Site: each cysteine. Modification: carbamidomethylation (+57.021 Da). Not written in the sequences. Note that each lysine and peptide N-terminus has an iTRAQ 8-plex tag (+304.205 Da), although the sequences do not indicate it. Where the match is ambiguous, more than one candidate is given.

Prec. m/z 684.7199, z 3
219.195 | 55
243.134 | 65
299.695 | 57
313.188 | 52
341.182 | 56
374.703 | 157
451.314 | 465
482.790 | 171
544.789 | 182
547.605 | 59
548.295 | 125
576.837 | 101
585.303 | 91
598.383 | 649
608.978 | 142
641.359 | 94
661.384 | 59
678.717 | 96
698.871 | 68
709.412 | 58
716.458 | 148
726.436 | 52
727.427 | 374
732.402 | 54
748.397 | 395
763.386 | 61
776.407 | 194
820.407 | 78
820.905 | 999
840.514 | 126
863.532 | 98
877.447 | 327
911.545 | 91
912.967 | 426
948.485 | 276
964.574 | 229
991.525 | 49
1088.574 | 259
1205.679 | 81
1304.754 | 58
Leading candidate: LLGGAFTPSGVP[+15.9949]TYPVR
Conf.: very low
Next best: LLGGAFTPSGVPTYP[+15.9949]VR (very low)
The peaks do not settle the modification site.
Observed mass: 2051.138 Da
Identified fragments (top candidate): {"int. PSGV": 341.182, "y(6)(2+)": 374.703, "y(10)(2+)": 544.789, "prec-18(3+)": 678.717, "b(5)": 716.458, "y(6)": 748.397, "b(6)": 863.532, "b(7)": 964.574, "y(9)": 991.525, "y(10)": 1088.574, "b(10)": 1205.679, "b(11)": 1304.754}

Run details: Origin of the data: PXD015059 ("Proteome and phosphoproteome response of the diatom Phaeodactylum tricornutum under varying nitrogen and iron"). Taxonomy: Phaeodactylum tricornutum. Sample conditions: material: cells. Enzymatic digestion was performed using trypsin. The instrument in this experiment was LTQ Orbitrap Velos.